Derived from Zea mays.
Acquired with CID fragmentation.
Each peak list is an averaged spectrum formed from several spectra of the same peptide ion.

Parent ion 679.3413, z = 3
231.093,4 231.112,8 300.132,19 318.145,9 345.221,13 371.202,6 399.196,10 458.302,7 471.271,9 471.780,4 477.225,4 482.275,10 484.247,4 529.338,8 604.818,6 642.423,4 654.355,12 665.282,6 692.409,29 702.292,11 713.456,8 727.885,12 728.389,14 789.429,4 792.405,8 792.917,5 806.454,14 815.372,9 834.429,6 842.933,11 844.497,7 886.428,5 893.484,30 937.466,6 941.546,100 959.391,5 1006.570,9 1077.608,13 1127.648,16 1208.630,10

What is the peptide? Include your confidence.
1) YGMTEFVMALSNPLHGIR [99%]

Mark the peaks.
893.48	y8
692.41	y6
728.39	y13++ 13C
806.45	y7
345.22	y3
1077.61	y10
654.36	y12++
727.89	y13++
842.93	y15++
482.28	y4
1208.63	y11
1006.57	y9
792.41	y14++
231.11	int. VM
834.43	y15-NH3++
604.82	y11++
792.92	y14++ 13C
959.39	b8
231.09	int. TE
477.23	int. TEFV
789.43	y7-NH3

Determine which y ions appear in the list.
y3, y4, y6, y7, y8, y9, y10, y11, y12, y13, y14 and y15.

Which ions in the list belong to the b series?
b8.